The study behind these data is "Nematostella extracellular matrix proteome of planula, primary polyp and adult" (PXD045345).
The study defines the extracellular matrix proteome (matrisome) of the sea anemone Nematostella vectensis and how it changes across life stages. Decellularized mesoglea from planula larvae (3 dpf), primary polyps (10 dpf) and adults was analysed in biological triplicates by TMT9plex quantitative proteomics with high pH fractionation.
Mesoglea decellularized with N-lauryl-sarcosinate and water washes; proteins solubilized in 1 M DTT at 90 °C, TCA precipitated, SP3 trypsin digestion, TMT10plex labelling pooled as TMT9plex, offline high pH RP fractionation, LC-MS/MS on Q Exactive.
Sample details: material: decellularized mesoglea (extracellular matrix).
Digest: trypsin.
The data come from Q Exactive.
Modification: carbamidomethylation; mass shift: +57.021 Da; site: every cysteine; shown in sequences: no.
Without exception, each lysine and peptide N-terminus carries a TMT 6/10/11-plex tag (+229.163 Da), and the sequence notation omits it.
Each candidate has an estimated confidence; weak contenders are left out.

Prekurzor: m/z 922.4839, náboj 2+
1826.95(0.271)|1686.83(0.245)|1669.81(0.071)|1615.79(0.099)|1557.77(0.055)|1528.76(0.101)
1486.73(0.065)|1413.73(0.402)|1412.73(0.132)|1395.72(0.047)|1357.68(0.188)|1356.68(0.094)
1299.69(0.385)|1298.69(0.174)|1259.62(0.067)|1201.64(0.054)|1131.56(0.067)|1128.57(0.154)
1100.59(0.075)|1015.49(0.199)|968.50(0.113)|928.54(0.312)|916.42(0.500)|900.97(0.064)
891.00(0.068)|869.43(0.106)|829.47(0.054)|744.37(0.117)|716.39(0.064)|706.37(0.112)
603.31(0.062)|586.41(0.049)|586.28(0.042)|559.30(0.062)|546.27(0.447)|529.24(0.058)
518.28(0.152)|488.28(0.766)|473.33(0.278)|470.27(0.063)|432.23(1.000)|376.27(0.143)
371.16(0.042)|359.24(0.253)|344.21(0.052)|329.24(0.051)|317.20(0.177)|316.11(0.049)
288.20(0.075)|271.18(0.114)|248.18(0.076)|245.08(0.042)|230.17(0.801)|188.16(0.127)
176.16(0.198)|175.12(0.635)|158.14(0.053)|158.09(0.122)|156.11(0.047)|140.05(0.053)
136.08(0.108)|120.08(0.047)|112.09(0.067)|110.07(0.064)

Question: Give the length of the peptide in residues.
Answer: Length: 15 residues.

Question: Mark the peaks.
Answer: 112.09 = imm(R-NH3), 158.09 = y1-NH3, 175.12 = y1, 230.17 = whole tag, 245.08 = internal DE, 271.18 = y2-NH3, 288.20 = y2, 316.11 = internal DEA, 317.20 = b1, 359.24 = y3, 371.16 = internal PTGD, 432.23 = b2, 470.27 = y4-H2O, 488.28 = y4, 518.28 = a3, 529.24 = b3-NH3, 546.27 = b3, 586.28 = y5-NH3, 603.31 = y5, 716.39 = y6, 744.37 = b5, 829.47 = y7, 916.42 = b7, 928.54 = y8, 1015.49 = b8, 1100.59 = y10, 1128.57 = b9, 1201.64 = y11, 1298.69 = y12, 1356.68 = b11, 1395.72 = y13-NH3, 1412.73 = y13

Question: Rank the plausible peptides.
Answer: {"SDNPTGDVLLDEALR": "99%"}

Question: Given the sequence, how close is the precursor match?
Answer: Calc. m/z 922.4836, error +0.3 ppm.

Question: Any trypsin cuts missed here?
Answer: Missed cleavages: none.

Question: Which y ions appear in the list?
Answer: y1, y2, y3, y4, y5, y6, y7, y8, y10, y11, y12 and y13.

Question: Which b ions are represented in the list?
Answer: b1, b2, b3, b5, b7, b8, b9 and b11.